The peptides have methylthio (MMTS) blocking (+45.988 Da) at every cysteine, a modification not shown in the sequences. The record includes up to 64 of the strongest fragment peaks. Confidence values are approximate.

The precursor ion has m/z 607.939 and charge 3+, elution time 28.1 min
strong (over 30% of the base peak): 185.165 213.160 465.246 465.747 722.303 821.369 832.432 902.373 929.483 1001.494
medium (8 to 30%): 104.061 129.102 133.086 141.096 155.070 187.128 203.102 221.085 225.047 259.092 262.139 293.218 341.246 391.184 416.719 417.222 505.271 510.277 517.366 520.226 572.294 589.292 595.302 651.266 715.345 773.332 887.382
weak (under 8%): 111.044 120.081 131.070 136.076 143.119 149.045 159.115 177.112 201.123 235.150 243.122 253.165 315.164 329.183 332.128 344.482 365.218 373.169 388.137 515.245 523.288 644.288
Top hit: AKGEEEEEVVAMEEDK
Assignment confidence: 99%
Competing matches: nothing close
Chemical formula: C74H120N18O33S | Bonds covered: 10 of 15 | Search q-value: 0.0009 | Precursor neutral mass: 1820.795 Da | Residues the ladder does not order: A1-E5, D15-K16
Matched peaks: 722.303 (y6) | 902.373 (b8) | 821.369 (y7) | 651.266 (y5) | 129.102 (y1-H2O) | 773.332 (b7) | 520.226 (y4) | 262.139 (y2) | 391.184 (y3) | 644.288 (b6) | 373.169 (y3-H2O) | 388.137 (internal-EEE) | 515.245 (b5) | 315.164 (internal-KGE) | 332.128 (internal-AME)

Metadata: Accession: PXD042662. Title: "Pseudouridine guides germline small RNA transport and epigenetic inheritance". Sample: Arabidopsis thaliana. Digested with trypsin. The instrument used was Orbitrap Exploris 480.